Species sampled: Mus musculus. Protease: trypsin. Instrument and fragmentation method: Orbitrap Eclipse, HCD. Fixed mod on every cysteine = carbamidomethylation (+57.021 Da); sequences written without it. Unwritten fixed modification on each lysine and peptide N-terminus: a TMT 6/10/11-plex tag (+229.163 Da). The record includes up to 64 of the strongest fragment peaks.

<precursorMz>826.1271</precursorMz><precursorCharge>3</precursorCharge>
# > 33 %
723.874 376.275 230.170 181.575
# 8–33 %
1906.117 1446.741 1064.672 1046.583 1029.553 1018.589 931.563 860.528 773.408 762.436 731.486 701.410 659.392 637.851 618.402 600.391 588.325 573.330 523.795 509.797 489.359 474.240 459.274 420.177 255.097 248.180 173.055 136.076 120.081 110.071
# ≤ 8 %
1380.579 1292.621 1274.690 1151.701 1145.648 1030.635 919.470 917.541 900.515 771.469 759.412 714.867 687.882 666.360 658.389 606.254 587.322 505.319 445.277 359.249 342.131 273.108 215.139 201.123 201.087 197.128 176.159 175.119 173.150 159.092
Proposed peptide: FRAALEEVEGDVAELELK, probability 99%
PTMs: only the fixed ones; Backbone bonds with an ion: 12 of 17; Protein match: Arf-GAP with coiled-coil, ANK repeat and PH domain-containing protein 2 (Acap2, Q6ZQK5); Location: 17-34; Precursor neutral mass: 2475.359 Da; Order not fixed by the main ion series: F1-E6
Annotated peaks: 120.081 imm F, 173.055 int. GD, 201.087 int. AE, 230.170 tag ion, 359.249 y1-NH3, 376.275 y1, 459.274 b6++, 489.359 y2, 523.795 b7++, 573.330 b8++, 600.391 y3-H2O, 618.402 y3, 637.851 b9++, 658.389 b4-NH3, 666.360 b10++, 714.867 b11-H2O++, 723.874 b11++, 731.486 y4, 771.469 b5-NH3, 773.408 b12++, 860.528 y5, 900.515 b6-NH3, 917.541 b6, 931.563 y6, 1018.589 a7, 1029.553 b7-NH3, 1030.635 y7, 1046.583 b7, 1145.648 b8, 1274.690 b9, 1446.741 b11